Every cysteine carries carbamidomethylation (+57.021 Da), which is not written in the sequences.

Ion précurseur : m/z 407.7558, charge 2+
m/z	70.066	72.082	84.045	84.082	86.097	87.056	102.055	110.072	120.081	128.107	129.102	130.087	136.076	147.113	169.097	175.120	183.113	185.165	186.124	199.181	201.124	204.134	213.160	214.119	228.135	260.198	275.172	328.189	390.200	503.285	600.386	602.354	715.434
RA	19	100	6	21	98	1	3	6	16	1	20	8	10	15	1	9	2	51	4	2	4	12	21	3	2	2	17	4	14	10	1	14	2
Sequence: VLVIDAGK (prob. 99%)
Mods: none
Molecular formula: C37H67N9O11
Calculated mass: 813.4960 Da
Share of listed intensity explained: 82%
Backbone bonds with an ion: 7 of 7
Observed mass: 813.497 Da
Fragment assignments:
72.082	imm V
86.097	imm L/I
185.165	a2
213.160	b2
84.082	imm K-NH3
129.102	y1-H2O
275.172	y3
147.113	y1
390.200	y4
602.354	y6
204.134	y2
503.285	y5
130.087	y1-NH3
328.189	internal VID
186.124	y2-H2O
715.434	y7

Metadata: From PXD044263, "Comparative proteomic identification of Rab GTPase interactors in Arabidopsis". Sample species: Arabidopsis thaliana. Experimental condition: strain: Col-0; material: roots; treatment: naphthyl acetic acid; dose: 5 µM; time: 3 days after treatment (17 days growth); medium: 0.3x Murashige and Skoog, 1% sucrose, liquid; extract: anti-GFP co-immunoprecipitation of crosslinked microsomes. Digested with trypsin. Instrument: Q Exactive.